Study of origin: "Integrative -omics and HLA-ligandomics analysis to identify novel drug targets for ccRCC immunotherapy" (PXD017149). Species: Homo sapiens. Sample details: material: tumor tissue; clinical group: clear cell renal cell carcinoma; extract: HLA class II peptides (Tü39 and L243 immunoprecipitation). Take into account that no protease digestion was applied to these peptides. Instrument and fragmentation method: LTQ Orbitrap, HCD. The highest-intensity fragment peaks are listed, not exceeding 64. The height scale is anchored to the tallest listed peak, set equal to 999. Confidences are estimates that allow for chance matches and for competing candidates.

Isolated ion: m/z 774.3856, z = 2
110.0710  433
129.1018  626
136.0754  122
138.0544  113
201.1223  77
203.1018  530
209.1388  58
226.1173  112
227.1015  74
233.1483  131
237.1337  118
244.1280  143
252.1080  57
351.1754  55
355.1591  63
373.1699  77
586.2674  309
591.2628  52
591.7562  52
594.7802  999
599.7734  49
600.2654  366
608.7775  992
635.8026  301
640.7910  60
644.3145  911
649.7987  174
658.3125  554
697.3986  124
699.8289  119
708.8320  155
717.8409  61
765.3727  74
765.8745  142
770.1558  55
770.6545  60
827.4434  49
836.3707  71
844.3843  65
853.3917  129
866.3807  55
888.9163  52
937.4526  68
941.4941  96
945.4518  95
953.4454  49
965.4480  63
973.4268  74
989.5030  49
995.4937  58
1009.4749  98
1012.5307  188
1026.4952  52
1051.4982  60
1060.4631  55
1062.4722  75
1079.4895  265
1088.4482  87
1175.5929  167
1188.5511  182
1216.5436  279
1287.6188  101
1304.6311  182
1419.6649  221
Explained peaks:
233.1483,y2
941.4941,y8
1012.5307,y9
1175.5929,y10
1304.6311,y11
1419.6649,y12
244.1280,b2
373.1699,b3
866.3807,b7
965.4480,b8
1079.4895,b9
1216.5436,b10
608.7775,b10^2
658.3125,b11^2
708.8320,b12^2
1287.6188,y11-NH3
644.3145,y11-NH3^2
226.1173,b2-H2O
227.1015,b2-NH3
355.1591,b3-H2O
1062.4722,b9-NH3
599.7734,b10-H2O^2
600.2654,b10-NH3^2
649.7987,b11-NH3^2
699.8289,b12-H2O^2
937.4526,a8
1051.4982,a9
1188.5511,a10
765.3727,precursor-H2O^2
765.8745,precursor-NH3^2
201.1223,internal-VT
209.1388,internal-HV-CO
237.1337,internal-HV
252.1080,internal-NH
351.1754,internal-VNH
110.0710,imm. H
136.0754,imm. Y
Best hit: KDEYACRVNHVTL [firm]
Mods: none
Calculated monoisotopic mass: 1546.7562 Da
Precursor error: +0.3 ppm
Bonds covered: 11 of 12
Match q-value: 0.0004
Protein match: Beta-2-microglobulin (B2M, P61769)
Position in protein: 95-107
Residues the ladder does not order: C6-R7